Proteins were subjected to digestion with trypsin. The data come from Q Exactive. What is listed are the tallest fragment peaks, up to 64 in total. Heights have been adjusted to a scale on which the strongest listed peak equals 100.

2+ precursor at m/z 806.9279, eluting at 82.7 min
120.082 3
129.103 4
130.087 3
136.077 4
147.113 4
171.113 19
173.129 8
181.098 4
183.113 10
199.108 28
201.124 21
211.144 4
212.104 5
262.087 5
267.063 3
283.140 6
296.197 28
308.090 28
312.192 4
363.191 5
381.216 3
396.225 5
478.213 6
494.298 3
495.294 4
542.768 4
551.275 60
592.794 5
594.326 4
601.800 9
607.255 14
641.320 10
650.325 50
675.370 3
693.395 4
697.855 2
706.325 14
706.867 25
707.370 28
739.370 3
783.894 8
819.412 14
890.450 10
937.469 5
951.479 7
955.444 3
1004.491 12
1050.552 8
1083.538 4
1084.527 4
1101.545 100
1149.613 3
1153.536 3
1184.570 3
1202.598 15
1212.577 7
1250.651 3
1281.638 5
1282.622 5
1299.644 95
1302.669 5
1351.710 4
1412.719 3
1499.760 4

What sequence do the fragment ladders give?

The neutral mass is 1611.841 Da for the 2+ precursor at m/z 806.9279.

y ions, from the C-terminus, starting at water plus a proton (19.018):
y1 147.113: +128.095 = K
y3 363.191: +216.078 = a gap consistent with D + T, or E + S
y4 478.213: +115.022 = D
y5 607.255: +129.042 = E
y6 706.325: +99.070 = V
y7 819.412: +113.087 = L/I
y8 890.450: +71.038 = A
y9 1004.491: +114.041 = N
y10 1101.545: +97.054 = P
y11 1202.598: +101.053 = T
y12 1299.644: +97.046 = P
y13 1412.719: +113.075 = L/I
y14 1499.760: +87.041 = S
Last y -> MH+ (whole peptide): 113.09 = L/I

From a start of one proton (1.007), the b ions read from the N-terminal end:
b2 201.124: +200.117 = a gap consistent with L/I + S, or T + V
b? 1250.651: +1049.527 = an open gap
Going from the last b ion to the whole peptide (MH+ minus water): 344.19 = an open gap

These steps get as far as LSLPTPNALVED(216.078 Da)K, leaving the gaps open. Each L may be isoleucine.

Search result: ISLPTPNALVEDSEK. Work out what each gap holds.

SE accounts for the 216.078 gap (calc. 216.075).
Total: 1611.836 Da calculated, 1611.841 Da from the precursor.

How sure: very high
Ion assignments:
y1-H2O	129.103
y1-NH3	130.087
y1	147.113
internal PT-CO	171.113
a2	173.129
internal PT-H2O	181.098
b2-H2O	183.113
internal PT	199.108
b2	201.124
internal LP	211.144
internal PN	212.104
internal PNA	283.140
b3-H2O	296.197
internal LPT	312.192
y3	363.191
internal PNAL	396.225
y4	478.213
b5-H2O	494.298
internal PNALV	495.294
y10-NH3^2+	542.768
y10^2+	551.275
y11-H2O^2+	592.794
internal PTPNAL	594.326
y11^2+	601.800
y5	607.255
y12-H2O^2+	641.320
y12^2+	650.325
y13-H2O^2+	697.855
y6	706.325
y13^2+	706.867
y13^2+ M+1	707.370
y7	819.412
y8	890.450
y9	1004.491
y10-H2O	1083.538
y10-NH3	1084.527
y10	1101.545
y11-H2O	1184.570
y11	1202.598
b12	1250.651
y12-H2O	1281.638
y12-NH3	1282.622
y12	1299.644
y13	1412.719
y14	1499.760